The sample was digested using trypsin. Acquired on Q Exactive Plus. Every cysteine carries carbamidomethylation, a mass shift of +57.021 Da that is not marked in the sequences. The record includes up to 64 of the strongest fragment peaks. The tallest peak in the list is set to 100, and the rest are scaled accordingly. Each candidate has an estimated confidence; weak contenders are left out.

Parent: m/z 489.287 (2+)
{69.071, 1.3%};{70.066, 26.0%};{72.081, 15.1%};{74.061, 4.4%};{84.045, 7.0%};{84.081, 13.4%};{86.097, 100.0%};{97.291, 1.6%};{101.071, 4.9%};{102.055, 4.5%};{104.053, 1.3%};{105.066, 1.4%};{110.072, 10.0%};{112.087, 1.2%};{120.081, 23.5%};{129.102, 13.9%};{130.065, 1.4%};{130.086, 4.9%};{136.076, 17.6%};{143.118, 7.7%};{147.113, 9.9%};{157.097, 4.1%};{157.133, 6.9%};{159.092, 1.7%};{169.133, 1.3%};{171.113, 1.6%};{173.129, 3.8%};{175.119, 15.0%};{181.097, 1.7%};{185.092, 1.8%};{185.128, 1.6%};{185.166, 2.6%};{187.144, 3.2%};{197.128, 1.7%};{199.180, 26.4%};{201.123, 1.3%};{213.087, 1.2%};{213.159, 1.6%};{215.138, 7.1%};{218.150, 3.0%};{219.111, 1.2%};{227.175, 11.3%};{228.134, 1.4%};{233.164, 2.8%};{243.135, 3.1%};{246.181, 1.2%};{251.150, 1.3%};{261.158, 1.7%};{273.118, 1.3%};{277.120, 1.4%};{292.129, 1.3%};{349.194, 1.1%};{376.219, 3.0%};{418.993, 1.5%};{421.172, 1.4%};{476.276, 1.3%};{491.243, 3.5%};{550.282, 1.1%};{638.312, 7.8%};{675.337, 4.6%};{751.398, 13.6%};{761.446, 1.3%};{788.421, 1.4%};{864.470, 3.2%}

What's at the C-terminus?
Lysine, symbol K.

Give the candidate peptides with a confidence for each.
ILIFDSAAK (firm, 99%)

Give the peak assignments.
{"147.113": "y1", "218.150": "y2", "376.219": "y4", "491.243": "y5", "638.312": "y6", "751.398": "y7", "227.175": "b2", "129.102": "y1-H2O", "130.086": "y1-NH3", "201.123": "y2-NH3", "199.180": "a2", "233.164": "internal IF-CO", "261.158": "internal IF", "421.172": "internal FDSA", "84.081": "immonium K-NH3", "86.097": "immonium L/I", "120.081": "immonium F"}

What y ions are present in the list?
y1, y2, y4, y5, y6 and y7.

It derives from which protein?
Sec1 family protein (TGGT1_213072, S7VWX8), residues 427 to 435.

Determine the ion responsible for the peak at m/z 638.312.
That peak, m/z 638.312, is y6: the last 6 residues (FDSAAK), charge 1+.

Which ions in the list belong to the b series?
b2.